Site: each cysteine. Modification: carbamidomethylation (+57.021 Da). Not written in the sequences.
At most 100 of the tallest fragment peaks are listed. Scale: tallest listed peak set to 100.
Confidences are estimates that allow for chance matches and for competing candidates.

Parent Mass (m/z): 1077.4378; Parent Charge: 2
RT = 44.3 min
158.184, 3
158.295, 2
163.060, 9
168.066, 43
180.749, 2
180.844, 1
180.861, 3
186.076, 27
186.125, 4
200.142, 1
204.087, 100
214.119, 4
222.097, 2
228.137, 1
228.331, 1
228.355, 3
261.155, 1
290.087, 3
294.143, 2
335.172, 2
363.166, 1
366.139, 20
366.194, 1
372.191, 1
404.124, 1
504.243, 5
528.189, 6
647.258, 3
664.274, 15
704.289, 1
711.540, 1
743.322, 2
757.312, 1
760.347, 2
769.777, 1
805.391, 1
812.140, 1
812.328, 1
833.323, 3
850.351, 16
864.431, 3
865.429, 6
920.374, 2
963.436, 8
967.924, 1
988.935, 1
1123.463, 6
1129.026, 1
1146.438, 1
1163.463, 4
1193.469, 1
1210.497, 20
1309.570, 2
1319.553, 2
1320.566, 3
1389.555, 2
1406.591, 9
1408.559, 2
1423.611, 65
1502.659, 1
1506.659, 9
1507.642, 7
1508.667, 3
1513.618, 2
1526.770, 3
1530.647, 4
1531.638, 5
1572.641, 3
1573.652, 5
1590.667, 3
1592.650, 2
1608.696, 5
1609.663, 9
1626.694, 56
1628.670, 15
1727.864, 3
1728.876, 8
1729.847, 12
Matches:
1. N(+730.26)VSCLWCNENK, 90%
Mods: an N-glycan of composition HexNAc2Hex2 on N1 | Precursor error: -2.5 ppm | Share of listed intensity explained: 70% | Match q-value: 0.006 | Species: Mus musculus
Fragment matches: 168.07 = ox HexNAc-2H2O | 186.08 = ox HexNAc-H2O | 186.13 = a2 | 204.09 = ox HexNAc | 214.12 = b2 | 261.16 = y2 | 366.14 = ox HexHexNAc | 372.19 = y3-H2O | 404.12 = internal CNE | 504.24 = y4 | 528.19 = ox Hex2HexNAc | 664.27 = y5 | 743.32 = b6-NH3 | 760.35 = b6 | 833.32 = y6-NH3 | 850.35 = y6 | 920.37 = b7 | 963.44 = y7 | 1123.46 = y8 | 1146.44 = b9-NH3 | 1163.46 = b9 | 1193.47 = y9-NH3 | 1210.50 = y9 | 1309.57 = y10 | 1423.61 = Y0 | 1626.69 = Y1

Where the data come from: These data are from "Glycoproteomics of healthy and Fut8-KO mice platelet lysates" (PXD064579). The sample material stems from Mus musculus. Conditions of this sample: material: platelet lysate; extract: HILIC glycopeptide enrichment of tryptic peptides. Protease: trypsin. Mass spectrometer Orbitrap Exploris 480, fragmentation HCD.